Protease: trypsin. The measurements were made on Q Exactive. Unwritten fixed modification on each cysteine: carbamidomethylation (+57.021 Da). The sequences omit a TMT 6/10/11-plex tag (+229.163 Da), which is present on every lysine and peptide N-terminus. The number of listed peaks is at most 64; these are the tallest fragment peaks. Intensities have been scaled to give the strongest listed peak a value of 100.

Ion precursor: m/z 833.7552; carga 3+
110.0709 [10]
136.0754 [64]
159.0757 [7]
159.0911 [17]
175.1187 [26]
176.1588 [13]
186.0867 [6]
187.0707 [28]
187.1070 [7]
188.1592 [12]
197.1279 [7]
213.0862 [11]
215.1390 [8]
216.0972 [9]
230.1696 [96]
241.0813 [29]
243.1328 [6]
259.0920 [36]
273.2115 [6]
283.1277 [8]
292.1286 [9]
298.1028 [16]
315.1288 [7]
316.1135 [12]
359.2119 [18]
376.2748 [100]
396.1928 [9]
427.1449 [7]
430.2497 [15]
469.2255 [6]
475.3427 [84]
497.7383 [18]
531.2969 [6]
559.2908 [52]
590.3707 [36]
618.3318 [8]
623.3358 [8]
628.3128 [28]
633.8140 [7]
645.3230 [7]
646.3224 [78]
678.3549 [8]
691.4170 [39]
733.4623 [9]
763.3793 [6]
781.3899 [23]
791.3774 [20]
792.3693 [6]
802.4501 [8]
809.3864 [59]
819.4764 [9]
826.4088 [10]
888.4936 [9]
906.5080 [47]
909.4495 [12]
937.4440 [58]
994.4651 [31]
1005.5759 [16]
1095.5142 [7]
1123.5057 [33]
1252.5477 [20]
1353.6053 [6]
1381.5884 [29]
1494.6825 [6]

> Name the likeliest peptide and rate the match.
EAESYQGEEELVSQTDVK
Probability correct: 0.99

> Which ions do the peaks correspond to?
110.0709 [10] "?"
136.0754 [64] "imm. Y"
159.0757 [7] "int(GE-CO)"
159.0911 [17] "?"
175.1187 [26] "?"
176.1588 [13] "?"
186.0867 [6] "int(QG)"
187.0707 [28] "int(GE)"
187.1070 [7] "int(VS)"
188.1592 [12] "?"
197.1279 [7] "?"
213.0862 [11] "?"
215.1390 [8] "int(EL-CO)"
216.0972 [9] "int(SQ)"
230.1696 [96] "cleaved tag"
241.0813 [29] "int(EE-H2O)"
243.1328 [6] "int(EL)"
259.0920 [36] "int(EE)"
273.2115 [6] "?"
283.1277 [8] "?"
292.1286 [9] "int(YQ)"
298.1028 [16] "int(GEE-H2O)"
315.1288 [7] "int(QGE)"
316.1135 [12] "int(GEE)"
359.2119 [18] "b1"
376.2748 [100] "y1"
396.1928 [9] "?"
427.1449 [7] "?"
430.2497 [15] "b2"
469.2255 [6] "?"
475.3427 [84] "y2"
497.7383 [18] "?"
531.2969 [6] "a3"
559.2908 [52] "b3"
590.3707 [36] "y3"
618.3318 [8] "a4"
623.3358 [8] "?"
628.3128 [28] "b4-H2O"
633.8140 [7] "?"
645.3230 [7] "?"
646.3224 [78] "b4"
678.3549 [8] "?"
691.4170 [39] "y4"
733.4623 [9] "?"
763.3793 [6] "?"
781.3899 [23] "a5"
791.3774 [20] "b5-H2O"
792.3693 [6] "?"
802.4501 [8] "y5-NH3"
809.3864 [59] "b5"
819.4764 [9] "y5"
826.4088 [10] "?"
888.4936 [9] "y6-H2O"
906.5080 [47] "y6"
909.4495 [12] "a6"
937.4440 [58] "b6"
994.4651 [31] "b7"
1005.5759 [16] "y7"
1095.5142 [7] "a8"
1123.5057 [33] "b8"
1252.5477 [20] "b9"
1353.6053 [6] "a10"
1381.5884 [29] "b10"
1494.6825 [6] "b11"

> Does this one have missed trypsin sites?
Zero.